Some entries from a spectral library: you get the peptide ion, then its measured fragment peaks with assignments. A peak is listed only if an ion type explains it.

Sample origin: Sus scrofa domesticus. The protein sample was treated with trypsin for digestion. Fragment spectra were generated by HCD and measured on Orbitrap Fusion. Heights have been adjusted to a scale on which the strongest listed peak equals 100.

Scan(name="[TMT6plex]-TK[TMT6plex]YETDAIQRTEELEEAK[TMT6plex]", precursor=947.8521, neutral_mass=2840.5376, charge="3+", mz=[230.170, 303.224, 376.276, 447.314, 576.356, 598.832, 634.352, 688.476, 690.889, 705.397, 818.482, 823.452, 832.968, 931.489, 941.850, 980.579, 1012.536, 1013.040, 1133.601, 1177.606, 1196.653, 1198.125], abundance=[90, 8, 35, 31, 21, 22, 16, 7, 11, 15, 27, 100, 9, 10, 24, 13, 17, 23, 7, 13, 42, 16], label=["whole tag", "a1", "y1", "y2", "y3", "b6++", "b7++", "b2", "b8++", "y4", "y5", "y12++", "b10++", "y14++", "precursor-H2O+++", "b4", "b13++", "b13++ M+1", "b15++", "y8", "b6", "b16++"])
Estimated probability: 0.99

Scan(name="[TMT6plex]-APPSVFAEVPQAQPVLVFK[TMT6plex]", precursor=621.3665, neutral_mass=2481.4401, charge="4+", mz=[101.071, 102.055, 120.081, 169.133, 191.118, 197.128, 198.124, 200.103, 201.087, 219.113, 226.118, 230.170, 273.212, 282.145, 297.156, 301.207, 310.213, 325.187, 328.162, 348.155, 376.276, 381.213, 398.260, 409.281, 425.214, 506.312, 522.268, 523.344, 528.282, 564.334, 582.345, 653.418, 663.402, 681.413, 735.496, 828.481, 834.563, 899.519, 931.617, 1028.560, 1127.627, 1130.711], abundance=[3, 3, 94, 19, 8, 10, 8, 5, 11, 8, 41, 22, 3, 3, 31, 19, 9, 3, 3, 7, 39, 6, 4, 3, 31, 4, 3, 66, 3, 22, 27, 14, 6, 100, 33, 17, 5, 7, 41, 18, 8, 4], label=["Q immonium", "E immonium", "F immonium", "int. VP-CO", "int. FA-CO", "int. VP", "int. PQ-CO", "int. QA", "int. AE", "int. FA", "int. PQ", "whole tag", "a1", "int. PPS", "int. PQA", "b1", "int. PVL", "int. VPQ", "int. QAQ", "int. FAE", "y1", "int. PPSV", "b2", "int. PVLV", "int. PQAQ", "y2-NH3", "int. PQAQP", "y2", "int. PPSVF", "b4-H2O", "b4", "a5", "b5-H2O", "b5", "y4", "b6", "y5", "b7", "y6", "b8", "b9", "y8"])
Estimated probability: 0.99

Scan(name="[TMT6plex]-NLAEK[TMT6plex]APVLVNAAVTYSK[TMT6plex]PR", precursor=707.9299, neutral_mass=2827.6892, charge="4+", mz=[136.076, 169.133, 175.119, 197.128, 230.170, 272.172, 344.213, 457.297, 490.790, 507.822, 528.333, 543.339, 639.366, 641.400, 657.378, 697.941, 703.674, 703.923, 716.460, 717.917, 747.475, 804.496, 804.998, 840.015, 872.517, 875.532, 879.523, 980.570, 1079.639, 1150.674, 1335.753], abundance=[19, 13, 39, 18, 100, 15, 17, 14, 12, 42, 13, 89, 44, 93, 18, 76, 14, 23, 14, 11, 38, 33, 36, 24, 16, 19, 20, 43, 24, 17, 14], label=["Y immonium", "int. PV-CO", "y1", "int. PV", "whole tag", "y2", "b1", "b2", "y6++", "b5++", "b3", "b6++", "b4-H2O", "b8++", "b4", "b9++", "precursor-NH3++++", "precursor-NH3++++ M+1", "y4", "y11++", "b10++", "b11++", "b11++ M+1", "b12++", "y14++", "b13++", "y5", "y6", "y7", "y8", "y10"])
Estimated probability: 0.99

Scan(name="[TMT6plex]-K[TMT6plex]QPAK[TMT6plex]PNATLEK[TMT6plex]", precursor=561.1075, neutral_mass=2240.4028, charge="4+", mz=[102.055, 230.170, 294.218, 358.247, 376.275, 414.284, 442.292, 484.648, 505.318, 542.009, 556.854, 557.102, 579.704, 587.426, 618.402, 620.920, 719.449, 763.966, 790.487, 1001.579], abundance=[5, 100, 14, 13, 27, 6, 7, 12, 17, 12, 6, 8, 6, 6, 14, 11, 10, 14, 9, 23], label=["E immonium", "whole tag", "b1++", "b2++", "y1", "b5+++", "b4++", "b7+++", "y2", "b9+++", "precursor-NH3++++", "precursor-NH3++++ M+1", "b10+++", "b1", "y3", "b5++", "y4", "y10++", "y5", "y7"])
Estimated probability: 0.99